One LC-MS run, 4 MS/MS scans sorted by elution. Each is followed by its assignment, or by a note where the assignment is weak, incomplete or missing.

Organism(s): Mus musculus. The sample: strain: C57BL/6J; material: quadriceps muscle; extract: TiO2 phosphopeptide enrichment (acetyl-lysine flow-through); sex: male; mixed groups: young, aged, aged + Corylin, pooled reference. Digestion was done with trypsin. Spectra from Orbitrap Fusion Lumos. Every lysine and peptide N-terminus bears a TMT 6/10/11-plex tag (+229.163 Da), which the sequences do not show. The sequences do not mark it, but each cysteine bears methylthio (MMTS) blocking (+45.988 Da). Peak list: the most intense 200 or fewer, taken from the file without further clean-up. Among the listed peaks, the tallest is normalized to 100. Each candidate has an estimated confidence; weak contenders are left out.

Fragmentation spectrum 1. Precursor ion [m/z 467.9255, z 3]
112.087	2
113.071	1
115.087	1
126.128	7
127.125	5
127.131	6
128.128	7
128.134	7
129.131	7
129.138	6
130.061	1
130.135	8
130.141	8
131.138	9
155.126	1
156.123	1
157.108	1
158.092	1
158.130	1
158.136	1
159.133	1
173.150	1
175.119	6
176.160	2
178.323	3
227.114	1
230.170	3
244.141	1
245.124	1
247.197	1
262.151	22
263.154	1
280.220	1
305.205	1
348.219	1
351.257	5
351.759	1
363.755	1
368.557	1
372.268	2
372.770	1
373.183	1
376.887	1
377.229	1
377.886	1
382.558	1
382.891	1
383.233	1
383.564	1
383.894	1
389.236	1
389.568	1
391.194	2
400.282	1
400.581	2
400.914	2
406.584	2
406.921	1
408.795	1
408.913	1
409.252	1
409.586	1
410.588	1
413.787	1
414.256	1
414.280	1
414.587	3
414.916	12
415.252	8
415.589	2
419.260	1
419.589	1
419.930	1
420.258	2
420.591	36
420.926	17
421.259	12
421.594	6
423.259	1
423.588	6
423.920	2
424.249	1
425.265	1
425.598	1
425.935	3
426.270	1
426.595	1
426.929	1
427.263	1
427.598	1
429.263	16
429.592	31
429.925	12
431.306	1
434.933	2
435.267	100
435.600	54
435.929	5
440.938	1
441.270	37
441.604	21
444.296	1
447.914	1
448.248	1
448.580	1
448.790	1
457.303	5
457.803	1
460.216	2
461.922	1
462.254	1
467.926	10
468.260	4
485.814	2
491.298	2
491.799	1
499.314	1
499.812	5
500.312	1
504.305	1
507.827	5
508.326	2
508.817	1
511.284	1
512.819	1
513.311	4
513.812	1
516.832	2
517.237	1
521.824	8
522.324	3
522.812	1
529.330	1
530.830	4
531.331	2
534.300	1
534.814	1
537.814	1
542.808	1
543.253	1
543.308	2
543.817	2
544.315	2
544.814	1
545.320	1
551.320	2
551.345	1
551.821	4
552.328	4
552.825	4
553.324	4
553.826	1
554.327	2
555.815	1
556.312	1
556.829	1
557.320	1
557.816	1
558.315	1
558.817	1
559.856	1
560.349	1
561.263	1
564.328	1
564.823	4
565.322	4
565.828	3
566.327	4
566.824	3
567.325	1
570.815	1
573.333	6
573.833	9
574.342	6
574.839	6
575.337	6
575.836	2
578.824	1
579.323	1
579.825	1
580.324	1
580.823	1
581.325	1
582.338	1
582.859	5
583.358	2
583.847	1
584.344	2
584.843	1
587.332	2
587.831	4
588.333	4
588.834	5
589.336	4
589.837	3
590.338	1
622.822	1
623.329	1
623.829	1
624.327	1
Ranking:
* KRT[+79.9663]SESR: 70%
* KRTS[+79.9663]ESR: 30%
Same sequence; the site is what is uncertain.
Peaks accounted for (first sequence):
175.119: y1
262.151: y2
391.194: y3
372.268: b2 2+
570.815: b5 2+
157.108: y1-H2O
158.092: y1-NH3
244.141: y2-H2O
245.124: y2-NH3
373.183: y3-H2O
460.216: y4-H2O
561.263: y5-H3PO4
363.755: b2-NH3 2+
413.787: b3-H3PO4 2+
457.303: b4-H3PO4 2+
521.824: b5-H3PO4 2+
435.267: precursor-H3PO4 3+
461.922: precursor-H2O 3+
467.926: precursor 3+
112.087: Imm-R-NH3
230.170: whole tag
126.128: reporter ion
127.125: reporter ion
127.131: reporter ion
128.128: reporter ion
128.134: reporter ion
129.131: reporter ion
129.138: reporter ion
130.135: reporter ion
130.141: reporter ion
131.138: reporter ion
263.154: y2 iso1
372.770: b2 2+ iso1
435.600: precursor-H3PO4 3+ iso1
457.803: b4-H3PO4 2+ iso1
462.254: precursor-H2O 3+ iso1
468.260: precursor 3+ iso1
522.324: b5-H3PO4 2+ iso1

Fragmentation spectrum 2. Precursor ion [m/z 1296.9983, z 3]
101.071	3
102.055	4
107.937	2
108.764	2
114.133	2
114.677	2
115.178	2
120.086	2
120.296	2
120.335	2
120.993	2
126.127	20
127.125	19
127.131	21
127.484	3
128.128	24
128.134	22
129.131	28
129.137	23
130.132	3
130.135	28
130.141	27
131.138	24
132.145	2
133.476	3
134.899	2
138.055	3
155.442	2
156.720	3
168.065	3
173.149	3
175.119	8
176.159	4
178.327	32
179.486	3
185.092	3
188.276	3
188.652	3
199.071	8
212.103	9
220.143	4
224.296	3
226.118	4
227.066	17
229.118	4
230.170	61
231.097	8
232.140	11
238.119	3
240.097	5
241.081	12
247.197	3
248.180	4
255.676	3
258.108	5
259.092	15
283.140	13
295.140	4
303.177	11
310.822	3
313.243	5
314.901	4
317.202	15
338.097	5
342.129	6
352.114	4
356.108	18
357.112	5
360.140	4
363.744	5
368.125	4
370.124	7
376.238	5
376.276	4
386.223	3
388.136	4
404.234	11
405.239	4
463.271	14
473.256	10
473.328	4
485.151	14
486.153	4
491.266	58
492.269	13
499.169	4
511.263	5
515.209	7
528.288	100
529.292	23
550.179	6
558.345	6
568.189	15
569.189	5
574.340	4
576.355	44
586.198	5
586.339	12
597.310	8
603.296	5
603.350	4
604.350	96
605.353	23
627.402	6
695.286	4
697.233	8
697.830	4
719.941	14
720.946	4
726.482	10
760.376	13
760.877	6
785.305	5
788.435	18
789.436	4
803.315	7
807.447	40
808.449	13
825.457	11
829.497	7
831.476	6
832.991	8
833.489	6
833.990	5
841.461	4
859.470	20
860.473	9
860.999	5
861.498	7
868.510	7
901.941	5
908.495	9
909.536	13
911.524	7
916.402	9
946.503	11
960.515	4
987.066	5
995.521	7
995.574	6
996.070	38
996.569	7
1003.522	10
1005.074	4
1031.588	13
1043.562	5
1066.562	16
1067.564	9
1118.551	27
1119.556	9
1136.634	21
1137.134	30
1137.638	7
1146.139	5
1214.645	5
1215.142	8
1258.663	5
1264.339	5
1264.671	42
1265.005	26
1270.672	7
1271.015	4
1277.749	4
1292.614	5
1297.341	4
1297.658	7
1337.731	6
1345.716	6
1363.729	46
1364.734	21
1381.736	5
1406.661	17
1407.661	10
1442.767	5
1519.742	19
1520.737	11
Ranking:
* SSSLPSASGDSSNLPNAPATKPSIASTPLS[+79.9663]PQAGR: 98%
Mods: phosphorylation on S30
Backbone bonds with an ion: 19 of 34
Peaks accounted for:
175.119: y1
232.140: y2
303.177: y3
528.288: y5
695.286: y6
960.515: y16 2+
317.202: b1
404.234: b2
491.266: b3
604.350: b4
788.435: b6
859.470: b7
946.503: b8
1003.522: b9
1118.551: b10
1292.614: b12
1406.661: b13
1519.742: b14
1214.645: b21 2+
511.263: y5-NH3
597.310: y6-H3PO4
807.447: y8-H3PO4
908.495: y9-H3PO4
995.521: y10-H3PO4
1066.562: y11-H3PO4
1363.729: y14-H3PO4
860.999: y15-H3PO4 2+
911.524: y16-H3PO4 2+
995.574: y18-H3PO4 2+
1136.634: y21-H3PO4 2+
386.223: b2-H2O
473.256: b3-H2O
586.339: b4-H2O
841.461: b7-H2O
376.238: a2
463.271: a3
576.355: a4
831.476: a7
1264.339: precursor-H3PO4 3+
185.092: PS internal
212.103: PN internal
226.118: PQ internal
283.140: PNA internal
515.209: PSASGD internal
627.402: PATK internal
101.071: Imm-Q
230.170: whole tag
126.127: reporter ion
127.125: reporter ion
127.131: reporter ion
128.128: reporter ion
128.134: reporter ion
129.131: reporter ion
129.137: reporter ion
130.132: reporter ion
130.135: reporter ion
130.141: reporter ion
131.138: reporter ion
405.239: b2 iso1
492.269: b3 iso1
529.292: y5 iso1
605.353: b4 iso1
789.436: b6 iso1
808.449: y8-H3PO4 iso1
860.473: b7 iso1
861.498: y15-H3PO4 2+ iso1
1067.564: y11-H3PO4 iso1
1119.556: b10 iso1
1137.134: y21-H3PO4 2+ iso1
1137.638: y21-H3PO4 2+ iso2
1215.142: b21 2+ iso1
1364.734: y14-H3PO4 iso1
1407.661: b13 iso1
1520.737: b14 iso1

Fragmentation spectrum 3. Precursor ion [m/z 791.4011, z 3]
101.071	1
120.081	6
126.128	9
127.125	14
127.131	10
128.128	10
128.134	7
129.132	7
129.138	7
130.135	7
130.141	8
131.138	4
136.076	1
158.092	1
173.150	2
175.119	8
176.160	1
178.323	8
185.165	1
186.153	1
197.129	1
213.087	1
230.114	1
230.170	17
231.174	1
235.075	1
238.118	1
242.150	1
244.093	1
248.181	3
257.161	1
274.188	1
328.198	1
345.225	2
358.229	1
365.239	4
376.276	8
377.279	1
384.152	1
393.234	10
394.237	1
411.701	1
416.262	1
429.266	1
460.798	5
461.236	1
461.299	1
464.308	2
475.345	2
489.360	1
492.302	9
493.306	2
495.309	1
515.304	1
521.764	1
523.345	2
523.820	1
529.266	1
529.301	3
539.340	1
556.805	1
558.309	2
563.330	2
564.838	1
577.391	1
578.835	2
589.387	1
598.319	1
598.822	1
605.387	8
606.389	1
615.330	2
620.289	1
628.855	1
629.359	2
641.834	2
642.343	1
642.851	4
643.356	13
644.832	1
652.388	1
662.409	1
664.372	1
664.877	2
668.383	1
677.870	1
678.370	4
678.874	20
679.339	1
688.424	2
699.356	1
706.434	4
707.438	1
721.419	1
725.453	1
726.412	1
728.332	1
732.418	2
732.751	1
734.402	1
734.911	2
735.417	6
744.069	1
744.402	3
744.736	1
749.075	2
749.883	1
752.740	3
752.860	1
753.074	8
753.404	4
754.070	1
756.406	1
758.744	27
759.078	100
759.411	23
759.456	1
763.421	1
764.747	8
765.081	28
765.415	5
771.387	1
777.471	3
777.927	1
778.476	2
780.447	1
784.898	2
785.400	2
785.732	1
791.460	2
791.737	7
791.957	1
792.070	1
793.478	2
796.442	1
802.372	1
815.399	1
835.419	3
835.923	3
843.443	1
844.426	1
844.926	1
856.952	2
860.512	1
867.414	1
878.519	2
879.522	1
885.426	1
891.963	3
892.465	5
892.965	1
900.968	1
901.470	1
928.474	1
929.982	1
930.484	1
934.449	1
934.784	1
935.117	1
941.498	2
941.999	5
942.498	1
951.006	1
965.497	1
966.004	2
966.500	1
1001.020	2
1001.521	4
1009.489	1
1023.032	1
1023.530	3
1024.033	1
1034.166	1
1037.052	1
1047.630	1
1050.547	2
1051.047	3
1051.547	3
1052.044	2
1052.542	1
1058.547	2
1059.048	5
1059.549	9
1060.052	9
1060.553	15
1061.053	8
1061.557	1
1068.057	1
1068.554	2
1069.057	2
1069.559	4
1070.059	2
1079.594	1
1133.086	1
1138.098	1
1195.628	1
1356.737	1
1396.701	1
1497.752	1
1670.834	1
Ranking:
* YVITATNSCGS[+79.9663]KFAAVR: 95%
Mods: phosphorylation on S11
Backbone bonds with an ion: 13 of 16
Peaks accounted for:
175.119: y1
274.188: y2
345.225: y3
416.262: y4
563.330: y5
460.798: y6 2+
393.234: b1
492.302: b2
605.387: b3
706.434: b4
777.471: b5
878.519: b6
1079.594: b8
158.092: y1-NH3
257.161: y2-NH3
328.198: y3-NH3
495.309: y7-H3PO4 2+
523.820: y8-H3PO4 2+
1195.628: y9-H3PO4
598.319: y9-H3PO4 2+
641.834: y10-H3PO4 2+
1396.701: y11-H3PO4
1497.752: y12-H3PO4
784.898: y13-H3PO4 2+
835.419: y14-H3PO4 2+
891.963: y15-H3PO4 2+
941.498: y16-H3PO4 2+
688.424: b4-H2O
759.456: b5-H2O
860.512: b6-H2O
929.982: b13-H3PO4 2+
965.497: b14-H3PO4 2+
1001.020: b15-H3PO4 2+
1050.547: b16-H3PO4 2+
365.239: a1
464.308: a2
577.391: a3
758.744: precursor-H3PO4 3+
785.400: precursor-H2O 3+
242.150: AAV internal
120.081: Imm-F
136.076: Imm-Y
230.170: whole tag
126.128: reporter ion
127.125: reporter ion
127.131: reporter ion
128.128: reporter ion
128.134: reporter ion
129.132: reporter ion
129.138: reporter ion
130.135: reporter ion
130.141: reporter ion
131.138: reporter ion
231.174: whole tag iso1
394.237: b1 iso1
461.299: y6 2+ iso1
493.306: b2 iso1
598.822: y9-H3PO4 2+ iso1
606.389: b3 iso1
707.438: b4 iso1
778.476: b5 iso1
785.732: precursor-H2O 3+ iso1
835.923: y14-H3PO4 2+ iso1
879.522: b6 iso1
892.465: y15-H3PO4 2+ iso1
892.965: y15-H3PO4 2+ iso2
930.484: b13-H3PO4 2+ iso1
941.999: y16-H3PO4 2+ iso1
942.498: y16-H3PO4 2+ iso2
966.004: b14-H3PO4 2+ iso1
966.500: b14-H3PO4 2+ iso2
1001.521: b15-H3PO4 2+ iso1
1051.047: b16-H3PO4 2+ iso1
1051.547: b16-H3PO4 2+ iso2
1052.044: b16-H3PO4 2+ iso3

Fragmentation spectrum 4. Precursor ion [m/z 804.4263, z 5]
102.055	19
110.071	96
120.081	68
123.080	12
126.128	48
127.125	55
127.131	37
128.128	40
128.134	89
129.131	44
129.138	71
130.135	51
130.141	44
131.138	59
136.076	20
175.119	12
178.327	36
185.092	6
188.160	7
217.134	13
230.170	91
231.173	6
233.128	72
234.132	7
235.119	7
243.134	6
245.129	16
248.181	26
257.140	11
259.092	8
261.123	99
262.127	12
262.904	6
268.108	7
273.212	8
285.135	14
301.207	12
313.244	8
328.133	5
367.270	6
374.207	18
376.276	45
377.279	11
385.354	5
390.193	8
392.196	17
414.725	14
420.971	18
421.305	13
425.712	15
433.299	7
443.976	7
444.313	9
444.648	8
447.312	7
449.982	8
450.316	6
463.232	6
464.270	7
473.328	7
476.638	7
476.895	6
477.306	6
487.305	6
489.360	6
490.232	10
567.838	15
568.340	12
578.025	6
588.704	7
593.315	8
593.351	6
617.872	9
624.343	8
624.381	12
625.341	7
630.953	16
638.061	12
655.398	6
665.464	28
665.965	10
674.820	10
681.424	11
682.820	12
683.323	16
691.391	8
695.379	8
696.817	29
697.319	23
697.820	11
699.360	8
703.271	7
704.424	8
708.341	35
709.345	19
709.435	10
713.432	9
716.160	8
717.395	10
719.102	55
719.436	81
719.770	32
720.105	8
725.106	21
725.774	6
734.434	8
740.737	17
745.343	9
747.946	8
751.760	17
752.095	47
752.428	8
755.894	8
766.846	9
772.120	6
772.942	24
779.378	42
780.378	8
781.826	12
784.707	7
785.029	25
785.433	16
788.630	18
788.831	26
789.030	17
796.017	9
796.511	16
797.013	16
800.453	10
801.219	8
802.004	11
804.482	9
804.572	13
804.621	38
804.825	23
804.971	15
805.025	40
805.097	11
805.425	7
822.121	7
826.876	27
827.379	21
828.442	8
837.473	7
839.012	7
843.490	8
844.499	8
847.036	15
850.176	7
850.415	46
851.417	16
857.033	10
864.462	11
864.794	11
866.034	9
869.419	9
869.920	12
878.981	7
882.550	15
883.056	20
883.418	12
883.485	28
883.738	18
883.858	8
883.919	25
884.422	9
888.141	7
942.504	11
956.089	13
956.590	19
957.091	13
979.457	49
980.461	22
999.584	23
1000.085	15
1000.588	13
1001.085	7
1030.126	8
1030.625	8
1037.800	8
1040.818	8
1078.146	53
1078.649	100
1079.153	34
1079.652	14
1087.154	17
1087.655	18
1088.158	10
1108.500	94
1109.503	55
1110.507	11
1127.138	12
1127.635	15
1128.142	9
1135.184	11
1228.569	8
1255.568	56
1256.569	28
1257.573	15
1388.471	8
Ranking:
* AYEDAAEEFHPYIPFFATFDS[+79.9663]KVAKK: 99%
Mods: phosphorylation on S21
Backbone bonds with an ion: 17 of 25
Peaks accounted for:
376.276: y1
367.270: y2 2+
630.953: y5 2+
420.971: y5 3+
476.638: y6 3+
1127.138: y13 2+
751.760: y13 3+
301.207: b1
464.270: b2
593.315: b3
708.341: b4
779.378: b5
850.415: b6
979.457: b7
1108.500: b8
1255.568: b9
696.817: b10 2+
745.343: b11 2+
826.876: b12 2+
883.418: b13 2+
665.464: y6-H3PO4 2+
796.511: y8-H3PO4 2+
847.036: y9-H3PO4 2+
882.550: y10-H3PO4 2+
956.089: y11-H3PO4 2+
1078.146: y13-H3PO4 2+
273.212: a1
374.207: PYI internal
392.196: PFF internal
463.232: PFFA internal
102.055: Imm-E
110.071: Imm-H
120.081: Imm-F
136.076: Imm-Y
230.170: whole tag
126.128: reporter ion
127.125: reporter ion
127.131: reporter ion
128.128: reporter ion
128.134: reporter ion
129.131: reporter ion
129.138: reporter ion
130.135: reporter ion
130.141: reporter ion
131.138: reporter ion
231.173: whole tag iso1
377.279: y1 iso1
421.305: y5 3+ iso1
665.965: y6-H3PO4 2+ iso1
697.319: b10 2+ iso1
697.820: b10 2+ iso2
709.345: b4 iso1
780.378: b5 iso1
797.013: y8-H3PO4 2+ iso1
827.379: b12 2+ iso1
851.417: b6 iso1
883.056: y10-H3PO4 2+ iso1
956.590: y11-H3PO4 2+ iso1
957.091: y11-H3PO4 2+ iso2
980.461: b7 iso1
1078.649: y13-H3PO4 2+ iso1
1079.153: y13-H3PO4 2+ iso2
1079.652: y13-H3PO4 2+ iso3
1109.503: b8 iso1
1110.507: b8 iso2
1127.635: y13 2+ iso1
1128.142: y13 2+ iso2
1256.569: b9 iso1
1257.573: b9 iso2